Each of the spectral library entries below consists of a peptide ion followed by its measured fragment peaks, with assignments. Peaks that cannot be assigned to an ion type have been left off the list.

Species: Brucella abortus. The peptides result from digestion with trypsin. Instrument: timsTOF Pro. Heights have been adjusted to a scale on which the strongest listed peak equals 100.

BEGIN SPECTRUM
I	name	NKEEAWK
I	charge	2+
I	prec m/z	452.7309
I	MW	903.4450
ProductMz	Abund	assignment
662.3129	100	y(5)
330.1317	89	int(EEA)
333.1943	35	y(2)
644.3052	30	y(5)-18
458.2227	25	int(KEEA)
404.2299	25	y(3)
355.1613	25	b(3)-17
533.2721	21	y(4)
316.1642	15	y(2)-17
790.4152	13	y(6)
312.1202	12	int(EEA-18)
372.1880	11	b(3)
758.3416	10	b(6)
483.2202	8	b(4)-18
226.1211	8	b(2)-17
END SPECTRUM
P(correct): 99%

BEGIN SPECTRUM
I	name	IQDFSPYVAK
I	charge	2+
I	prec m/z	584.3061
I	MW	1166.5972
ProductMz	Abund	assignment
926.4598	100	y(8)
357.1781	85	b(3)
811.4361	48	y(7)
1037.4973	37	y(9)-17
1054.5122	36	y(9)
518.7602	31	y(9)-18(2+)
664.3682	29	y(6)
577.3317	26	y(5)
317.2164	21	y(3)
218.1497	13	y(2)
1036.5077	12	y(9)-18
348.1571	11	int(SPY)
447.1894	8	int(DFSP)
244.0929	7	int(QD)
261.1218	6	int(PY)
480.2833	6	y(4)
519.2523	6	y(9)-17(2+)
END SPECTRUM
P(correct): 99%